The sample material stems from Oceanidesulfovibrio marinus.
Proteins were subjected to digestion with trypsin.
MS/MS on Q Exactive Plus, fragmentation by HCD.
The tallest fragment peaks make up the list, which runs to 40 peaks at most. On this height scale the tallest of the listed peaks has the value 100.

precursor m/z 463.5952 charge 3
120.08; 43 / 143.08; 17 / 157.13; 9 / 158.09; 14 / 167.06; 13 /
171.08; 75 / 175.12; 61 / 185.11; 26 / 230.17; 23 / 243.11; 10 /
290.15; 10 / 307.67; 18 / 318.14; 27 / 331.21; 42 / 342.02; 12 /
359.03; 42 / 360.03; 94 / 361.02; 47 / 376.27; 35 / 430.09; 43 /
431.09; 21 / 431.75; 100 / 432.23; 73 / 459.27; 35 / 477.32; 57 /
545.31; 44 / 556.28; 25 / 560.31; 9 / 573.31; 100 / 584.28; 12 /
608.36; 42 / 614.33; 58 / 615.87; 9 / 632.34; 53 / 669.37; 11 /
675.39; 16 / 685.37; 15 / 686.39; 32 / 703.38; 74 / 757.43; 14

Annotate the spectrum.
573.31 y5
703.38 b5
432.23 b2
175.12 y1
614.33 b4-H2O
632.34 b4
545.31 b3
331.21 y3
459.27 y4
686.39 y6
556.28 y5-NH3
230.17 intact tag
675.39 a5
685.37 b5-H2O
757.43 y7
158.09 y1-NH3
669.37 y6-NH3
243.11 int NQ

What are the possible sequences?
[TMT6plex]-SDISALNQGVR (99%)

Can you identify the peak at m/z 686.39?
m/z 686.39, ion y6, the last 6 residues (LNQGVR), charge 1+.

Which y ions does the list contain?
y1, y3, y4, y5, y6 and y7.

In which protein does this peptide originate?
Flagellin (DQK91_11810, A0A6P1ZFR5), residues 56 to 66.